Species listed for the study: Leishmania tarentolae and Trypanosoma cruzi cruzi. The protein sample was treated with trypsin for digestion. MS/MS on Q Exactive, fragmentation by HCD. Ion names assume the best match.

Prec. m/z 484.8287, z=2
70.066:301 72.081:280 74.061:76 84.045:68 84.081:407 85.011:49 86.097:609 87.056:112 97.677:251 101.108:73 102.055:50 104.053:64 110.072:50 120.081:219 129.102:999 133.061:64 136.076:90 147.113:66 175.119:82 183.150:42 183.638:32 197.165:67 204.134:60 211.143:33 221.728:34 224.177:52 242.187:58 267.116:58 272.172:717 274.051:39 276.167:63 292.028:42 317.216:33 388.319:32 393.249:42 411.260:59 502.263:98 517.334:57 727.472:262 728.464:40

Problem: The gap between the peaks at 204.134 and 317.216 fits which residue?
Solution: The spacing comes out at 113.082. That corresponds to leucine or isoleucine (L/I), residue mass 113.084.

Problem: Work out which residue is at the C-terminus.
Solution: It is lysine (K).

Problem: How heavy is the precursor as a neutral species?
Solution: M = (m/z − 1.00728) × 2 = 967.643 Da.

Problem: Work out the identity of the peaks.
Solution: [(147.113, "y1"), (204.134, "y2"), (317.216, "y3"), (517.334, "y5"), (727.472, "y7"), (242.187, "b2"), (129.102, "y1-H2O"), (224.177, "b2-H2O"), (101.108, "a1"), (411.260, "internal LPLS"), (70.066, "imm P"), (84.081, "imm K-NH3"), (86.097, "imm L/I")]

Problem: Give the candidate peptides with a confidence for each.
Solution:
1) KLPLSLIGK (prob. 0.99)

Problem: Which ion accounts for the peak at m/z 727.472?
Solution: The signal at m/z 727.472 is annotated y7: the last 7 residues (PLSLIGK), charge 1+.

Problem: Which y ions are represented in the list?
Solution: y1, y2, y3, y5 and y7.

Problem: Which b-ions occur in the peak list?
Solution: b2.